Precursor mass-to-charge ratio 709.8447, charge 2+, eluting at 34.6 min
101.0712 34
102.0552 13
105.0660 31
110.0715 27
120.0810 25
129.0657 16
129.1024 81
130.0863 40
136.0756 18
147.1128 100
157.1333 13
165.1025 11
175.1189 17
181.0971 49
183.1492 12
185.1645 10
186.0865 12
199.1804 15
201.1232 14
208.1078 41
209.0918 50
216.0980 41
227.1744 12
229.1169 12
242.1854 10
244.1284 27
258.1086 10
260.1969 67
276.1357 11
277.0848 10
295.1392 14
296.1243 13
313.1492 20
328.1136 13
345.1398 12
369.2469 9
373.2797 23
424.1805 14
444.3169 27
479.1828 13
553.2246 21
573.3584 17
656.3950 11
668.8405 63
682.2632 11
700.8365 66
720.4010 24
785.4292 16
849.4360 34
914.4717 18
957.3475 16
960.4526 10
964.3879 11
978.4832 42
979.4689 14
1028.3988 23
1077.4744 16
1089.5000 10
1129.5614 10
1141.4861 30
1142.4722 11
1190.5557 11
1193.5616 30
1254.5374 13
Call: QPSQEEM(ox)EALLK
P(correct): 99%
Competing matches: nothing close
Elemental formula: C59H99N15O23S
Calculated monoisotopic mass: 1417.6759 Da
Error: -0.7 ppm
Intensity explained: 65%
Bond coverage: 10 of 11
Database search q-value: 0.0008
From protein: Alcohol dehydrogenase, iron-dependent (HMP0721_2053, E6MJ68)
Organism: Pseudoramibacter alactolyticus
Measured neutral mass: 1417.675 Da
Marked peaks: 101.0712 -> a1; 102.0552 -> imm E; 129.1024 -> y1-H2O; 130.0863 -> y1-NH3; 147.1128 -> y1; 199.1804 -> internal LL-CO; 208.1078 -> b2-H2O; 209.0918 -> b2-NH3; 216.0980 -> internal SQ; 227.1744 -> internal LL; 242.1854 -> y2-H2O; 258.1086 -> internal QE; 260.1969 -> y2; 277.0848 -> internal EM(ox); 295.1392 -> b3-H2O; 296.1243 -> b3-NH3; 313.1492 -> b3; 345.1398 -> internal SQE; 373.2797 -> y3; 424.1805 -> b4-NH3; 444.3169 -> y4; 553.2246 -> b5-NH3; 573.3584 -> y5; 656.3950 -> y6-CH4SO; 682.2632 -> b6-NH3; 700.8365 -> parent-H2O²⁺; 720.4010 -> y6; 849.4360 -> y7; 957.3475 -> b8-H2O; 978.4832 -> y8; 1028.3988 -> b9-H2O; 1089.5000 -> y9-NH3; 1141.4861 -> b10-H2O; 1142.4722 -> b10-NH3; 1193.5616 -> y10

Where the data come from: The study covers Anaerostipes caccae and Pseudoramibacter alactolyticus. Experimental condition: material: cells; time: mid-exponential phase. The protein sample was treated with trypsin for digestion. Which instrument and fragmentation? Q Exactive and HCD.